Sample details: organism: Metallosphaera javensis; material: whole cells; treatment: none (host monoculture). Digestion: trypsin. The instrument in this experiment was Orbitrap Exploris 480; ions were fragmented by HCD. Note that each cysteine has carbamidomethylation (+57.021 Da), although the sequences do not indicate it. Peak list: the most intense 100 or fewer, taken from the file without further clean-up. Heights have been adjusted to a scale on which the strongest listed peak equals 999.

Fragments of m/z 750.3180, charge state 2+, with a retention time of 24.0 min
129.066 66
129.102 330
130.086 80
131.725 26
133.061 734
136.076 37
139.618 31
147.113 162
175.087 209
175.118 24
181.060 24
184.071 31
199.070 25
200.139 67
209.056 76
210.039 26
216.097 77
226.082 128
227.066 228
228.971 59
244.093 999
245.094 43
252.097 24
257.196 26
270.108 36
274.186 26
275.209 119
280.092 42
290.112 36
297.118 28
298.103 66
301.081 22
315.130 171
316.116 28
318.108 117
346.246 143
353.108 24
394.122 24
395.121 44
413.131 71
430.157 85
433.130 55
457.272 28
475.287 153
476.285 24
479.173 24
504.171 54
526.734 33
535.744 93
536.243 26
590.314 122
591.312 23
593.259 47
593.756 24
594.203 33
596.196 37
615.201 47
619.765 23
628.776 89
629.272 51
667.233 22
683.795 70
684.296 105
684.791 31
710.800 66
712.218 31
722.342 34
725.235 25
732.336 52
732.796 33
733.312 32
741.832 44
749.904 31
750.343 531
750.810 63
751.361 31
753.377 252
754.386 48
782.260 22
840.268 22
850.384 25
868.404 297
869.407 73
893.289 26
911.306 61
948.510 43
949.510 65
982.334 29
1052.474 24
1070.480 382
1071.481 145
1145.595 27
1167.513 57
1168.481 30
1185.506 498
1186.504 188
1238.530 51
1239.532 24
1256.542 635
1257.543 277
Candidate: DQADW(+15.99)DYDEAKK, probability 0.75; else something unlisted, probability 0.25
Interpreted peaks: 129.102 [y1-H2O+], 130.086 [y1-NH3+], 136.076 [Y immonium], 147.113 [y1+], 200.139 [internal AK], 216.097 [a2+], 226.082 [b2-H2O+], 227.066 [b2-NH3+], 244.093 [b2+], 245.094 [b2+ 13C], 257.196 [y2-H2O+], 275.209 [y2+], 290.112 [internal DW(+15.99)-CO], 297.118 [b3-H2O+], 298.103 [b3-NH3+], 315.130 [b3+], 316.116 [internal DEA], 318.108 [internal DW(+15.99)], 346.246 [y3+], 394.122 [internal DYD], 413.131 [b4-NH3+], 430.157 [b4+], 457.272 [y4-H2O+], 475.287 [y4+], 504.171 [internal ADW(+15.99)D], 526.734 [y8-H2O++], 535.744 [y8++], 536.243 [y8++ 13C], 590.314 [y5+], 591.312 [y5+ 13C], 593.259 [y9++], 593.756 [y9++ 13C], 596.196 [internal DW(+15.99)DY], 615.201 [b5-NH3+], 619.765 [y10-H2O++], 628.776 [y10++], 629.272 [y10++ 13C], 683.795 [y11-H2O++], 684.296 [y11-NH3++], 753.377 [y6+], 754.386 [y6+ 13C], 868.404 [y7+], 869.407 [y7+ 13C], 893.289 [b7-NH3+], 1052.474 [y8-H2O+], 1070.480 [y8+], 1071.481 [y8+ 13C], 1168.481 [y9-NH3+], 1185.506 [y9+], 1186.504 [y9+ 13C], 1238.530 [y10-H2O+], 1239.532 [y10-H2O+ 13C], 1256.542 [y10+], 1257.543 [y10+ 13C]